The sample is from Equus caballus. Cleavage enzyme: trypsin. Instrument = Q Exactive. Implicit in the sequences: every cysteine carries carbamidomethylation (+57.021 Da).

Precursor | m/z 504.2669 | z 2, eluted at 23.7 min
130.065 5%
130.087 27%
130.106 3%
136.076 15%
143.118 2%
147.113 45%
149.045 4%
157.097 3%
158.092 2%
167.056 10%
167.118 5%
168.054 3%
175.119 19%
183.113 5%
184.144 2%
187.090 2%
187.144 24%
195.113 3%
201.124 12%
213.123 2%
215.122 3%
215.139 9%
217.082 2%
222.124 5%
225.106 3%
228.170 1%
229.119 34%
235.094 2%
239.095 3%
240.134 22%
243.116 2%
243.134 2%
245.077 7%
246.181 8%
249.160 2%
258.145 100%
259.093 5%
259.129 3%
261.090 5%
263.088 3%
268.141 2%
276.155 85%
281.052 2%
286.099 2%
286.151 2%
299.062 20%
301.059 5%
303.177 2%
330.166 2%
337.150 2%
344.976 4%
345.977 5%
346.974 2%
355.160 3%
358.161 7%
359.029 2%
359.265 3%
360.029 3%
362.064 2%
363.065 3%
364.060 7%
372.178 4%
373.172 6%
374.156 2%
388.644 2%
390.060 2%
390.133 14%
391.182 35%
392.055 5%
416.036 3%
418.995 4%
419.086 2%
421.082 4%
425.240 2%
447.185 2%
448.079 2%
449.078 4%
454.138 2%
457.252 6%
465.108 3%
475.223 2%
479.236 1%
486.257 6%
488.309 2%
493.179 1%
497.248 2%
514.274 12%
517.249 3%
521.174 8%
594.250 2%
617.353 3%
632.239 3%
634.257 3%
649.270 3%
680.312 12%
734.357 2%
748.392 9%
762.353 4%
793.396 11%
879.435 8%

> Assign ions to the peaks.
130.087 (y1-NH3), 147.113 (y1), 228.170 (y2-H2O), 243.116 (b2-NH3), 246.181 (y2), 359.265 (y3), 372.178 (internal EEI), 373.172 (b3-H2O), 374.156 (b3-NH3), 390.133 (internal MEE), 391.182 (b3), 488.309 (y4), 521.174 (internal MMEE), 617.353 (y5), 632.239 (b5-NH3), 649.270 (b5), 734.357 (a6), 748.392 (y6), 762.353 (b6), 879.435 (y7)

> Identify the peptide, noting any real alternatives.
KMMEEIVK
Match probability: 99%